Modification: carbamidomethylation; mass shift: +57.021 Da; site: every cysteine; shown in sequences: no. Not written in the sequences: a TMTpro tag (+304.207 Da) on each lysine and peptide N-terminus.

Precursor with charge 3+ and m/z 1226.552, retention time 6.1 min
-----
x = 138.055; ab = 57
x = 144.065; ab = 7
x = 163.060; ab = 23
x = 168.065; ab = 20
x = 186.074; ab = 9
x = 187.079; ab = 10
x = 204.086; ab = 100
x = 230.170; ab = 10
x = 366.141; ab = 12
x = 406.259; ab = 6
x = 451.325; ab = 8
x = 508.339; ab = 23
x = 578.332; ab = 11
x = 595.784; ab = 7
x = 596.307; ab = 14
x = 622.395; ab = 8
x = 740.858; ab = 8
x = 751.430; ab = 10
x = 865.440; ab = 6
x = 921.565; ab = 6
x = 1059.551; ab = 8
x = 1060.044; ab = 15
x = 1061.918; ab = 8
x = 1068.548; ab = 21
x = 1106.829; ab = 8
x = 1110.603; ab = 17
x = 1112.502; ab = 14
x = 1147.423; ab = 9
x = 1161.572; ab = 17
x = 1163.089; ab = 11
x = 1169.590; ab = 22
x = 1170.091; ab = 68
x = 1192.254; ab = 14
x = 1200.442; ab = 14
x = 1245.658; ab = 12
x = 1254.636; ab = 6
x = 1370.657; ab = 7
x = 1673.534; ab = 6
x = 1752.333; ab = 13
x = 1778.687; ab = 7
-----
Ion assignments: [(138.055, "oxonium HexNAc fragment"), (144.065, "oxonium HexNAc fragment"), (168.065, "oxonium HexNAc-2H2O"), (186.074, "oxonium HexNAc-H2O"), (204.086, "oxonium HexNAc"), (366.141, "oxonium HexHexNAc"), (451.325, "y1+"), (508.339, "y2+"), (578.332, "b2+"), (622.395, "y3+"), (751.430, "y4+"), (865.440, "y5-NH3+"), (1068.548, "Y0++"), (1170.091, "Y1++"), (1245.658, "y8+"), (1254.636, "b8+")]
Peptide: CIQAN[+1540.5285]YSLMENGK at M+1 [90%]
Bond coverage: 7 of 12
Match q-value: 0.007
Protein's organism: Homo sapiens
Neutral mass: 3676.634 Da (M+1 peak)
Residues whose order the peaks leave open: C1-I2, Q3-N5, Y6-L8

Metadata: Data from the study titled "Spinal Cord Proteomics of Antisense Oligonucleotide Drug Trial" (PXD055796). The sample material stems from Homo sapiens. Recorded for this sample: run type: fraction series; material: spinal cord tissue; extract: high-pH reversed-phase peptide fraction; fraction: 86. Peptides were generated by digestion with trypsin. Which instrument and fragmentation? Orbitrap Astral and HCD.